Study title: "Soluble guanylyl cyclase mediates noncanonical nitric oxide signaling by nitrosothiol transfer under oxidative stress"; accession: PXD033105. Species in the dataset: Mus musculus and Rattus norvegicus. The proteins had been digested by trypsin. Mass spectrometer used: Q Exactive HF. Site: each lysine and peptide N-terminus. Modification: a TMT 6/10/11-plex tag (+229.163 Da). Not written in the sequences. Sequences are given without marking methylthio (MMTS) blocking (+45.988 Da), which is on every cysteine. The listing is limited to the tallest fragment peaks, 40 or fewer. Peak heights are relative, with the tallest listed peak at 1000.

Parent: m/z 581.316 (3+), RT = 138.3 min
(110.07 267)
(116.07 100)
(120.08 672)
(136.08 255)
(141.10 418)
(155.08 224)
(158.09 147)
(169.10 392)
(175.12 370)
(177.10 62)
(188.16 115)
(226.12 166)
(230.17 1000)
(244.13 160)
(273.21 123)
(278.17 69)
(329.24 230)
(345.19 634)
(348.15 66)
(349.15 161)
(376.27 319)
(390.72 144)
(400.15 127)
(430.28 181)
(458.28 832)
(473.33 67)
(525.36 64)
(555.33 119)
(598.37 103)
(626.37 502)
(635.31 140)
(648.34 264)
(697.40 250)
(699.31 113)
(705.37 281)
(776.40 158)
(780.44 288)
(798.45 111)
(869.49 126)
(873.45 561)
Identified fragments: 175.12: y1 +R | 648.34: y6 | 705.37: y7 +G | 776.40: y8 +A | 873.45: y9 +P | 345.19: b1 +D | 458.28: b2 +L | 555.33: b3 +P | 626.37: b4 +A | 697.40: b5 +A | 798.45: b6 +T | 869.49: b7 +A | 158.09: y1-17 | 780.44: b6-18 | 430.28: a2 | 598.37: a4 | 141.10: internal PA-28 | 155.08: internal GP | 169.10: internal PA | 226.12: internal PAG | 244.13: internal AAT | 120.08: imm F | 230.17: intact tag
Leading candidate: DLPAATAPAGPASFAR
Conf.: 99%
Formula: C75[13C]4H125N20[15N]O23
Calculated mass: 1740.9362 Da
Intensity explained: 77%
Order not shown by the fragments: P11-A15